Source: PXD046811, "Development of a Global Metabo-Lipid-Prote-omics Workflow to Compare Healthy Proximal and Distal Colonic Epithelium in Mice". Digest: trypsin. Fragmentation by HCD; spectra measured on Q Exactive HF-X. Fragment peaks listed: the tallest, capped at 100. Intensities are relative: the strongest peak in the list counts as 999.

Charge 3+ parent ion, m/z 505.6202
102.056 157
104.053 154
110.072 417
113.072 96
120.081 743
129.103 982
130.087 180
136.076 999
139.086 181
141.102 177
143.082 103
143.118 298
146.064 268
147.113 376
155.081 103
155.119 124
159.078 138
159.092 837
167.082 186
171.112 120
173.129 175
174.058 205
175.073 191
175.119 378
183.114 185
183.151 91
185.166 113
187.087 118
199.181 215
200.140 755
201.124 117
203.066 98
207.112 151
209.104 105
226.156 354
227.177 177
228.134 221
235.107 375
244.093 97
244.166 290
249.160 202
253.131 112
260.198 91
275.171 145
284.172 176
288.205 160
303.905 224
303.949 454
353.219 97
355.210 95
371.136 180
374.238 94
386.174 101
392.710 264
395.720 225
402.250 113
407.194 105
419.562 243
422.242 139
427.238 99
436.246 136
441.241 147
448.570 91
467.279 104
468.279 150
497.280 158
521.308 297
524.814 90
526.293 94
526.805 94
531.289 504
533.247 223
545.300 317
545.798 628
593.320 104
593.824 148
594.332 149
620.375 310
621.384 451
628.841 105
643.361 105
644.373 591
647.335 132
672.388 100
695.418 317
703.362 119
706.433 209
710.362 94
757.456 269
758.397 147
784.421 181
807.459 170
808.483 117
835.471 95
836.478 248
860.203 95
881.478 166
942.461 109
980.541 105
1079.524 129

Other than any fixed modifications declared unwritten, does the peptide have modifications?
The answer is no.

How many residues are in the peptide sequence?
12 amino acid residues.

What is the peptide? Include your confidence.
DNRFPKILENLR [secure]

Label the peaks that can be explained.
175.119 = y1 | 288.205 = y2 | 402.250 = y3 | 531.289 = y4 | 644.373 = y5 | 757.456 = y6 | 467.279 = y11³⁺ | 386.174 = b3 | 533.247 = b4 | 758.397 = b6 | 436.246 = b7²⁺ | 427.238 = b7-H2O²⁺ | 102.056 = Imm-E | 120.081 = Imm-F
Further peaks fit a co-eluting peptide: DSWVFVGAK (2+, m/z 504.76): 147.113 = y1 | 203.066 = b2 | 275.171 = y3 | 374.238 = y4 | 521.308 = y5 | 620.375 = y6